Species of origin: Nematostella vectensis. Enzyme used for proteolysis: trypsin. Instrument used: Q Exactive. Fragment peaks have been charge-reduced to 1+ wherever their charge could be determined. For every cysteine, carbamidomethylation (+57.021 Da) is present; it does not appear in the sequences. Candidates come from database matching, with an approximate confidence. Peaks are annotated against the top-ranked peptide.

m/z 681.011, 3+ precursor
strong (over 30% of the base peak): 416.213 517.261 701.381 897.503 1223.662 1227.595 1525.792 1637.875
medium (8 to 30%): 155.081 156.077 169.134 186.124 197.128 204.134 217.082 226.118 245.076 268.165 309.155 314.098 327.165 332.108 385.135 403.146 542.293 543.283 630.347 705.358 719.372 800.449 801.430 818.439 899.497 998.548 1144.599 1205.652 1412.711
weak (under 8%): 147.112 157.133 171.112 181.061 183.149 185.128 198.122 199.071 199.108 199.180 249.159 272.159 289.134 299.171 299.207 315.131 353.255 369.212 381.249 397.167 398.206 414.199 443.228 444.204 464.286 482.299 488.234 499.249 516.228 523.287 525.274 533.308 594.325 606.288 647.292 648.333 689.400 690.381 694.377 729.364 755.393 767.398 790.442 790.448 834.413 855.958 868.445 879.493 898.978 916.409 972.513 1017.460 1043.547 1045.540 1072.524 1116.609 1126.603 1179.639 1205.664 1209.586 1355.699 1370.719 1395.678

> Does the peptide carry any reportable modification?
None.

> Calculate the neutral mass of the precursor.
2040.011 Da, i.e. (m/z − 1.00728) × 3.

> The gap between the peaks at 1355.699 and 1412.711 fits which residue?
Gap 57.012: glycine (G), residue mass 57.021.

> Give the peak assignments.
* 156.08 = y1+
* 444.20 = y3+
* 916.41 = y7+
* 1017.46 = y8+
* 1227.60 = y10+
* 1355.70 = y11+
* 1412.71 = y12+
* 1525.79 = y13+
* 898.98 = y16++
* 245.08 = b2+
* 332.11 = b3+
* 403.15 = b4+
* 516.23 = b5+
* 1209.59 = y10-H2O+
* 1395.68 = y12-NH3+
* 314.10 = b3-H2O+
* 385.14 = b4-H2O+
* 217.08 = a2+
* 488.23 = a5+
* 272.16 = internal SAI
* 299.21 = internal IGK

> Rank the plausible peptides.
{"DESAIIGKPLTCNVVCKH": 0.99}

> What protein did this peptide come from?
Uncharacterized protein (NEMVEDRAFT_v1g243071, A7S5U8), residues 584 to 601.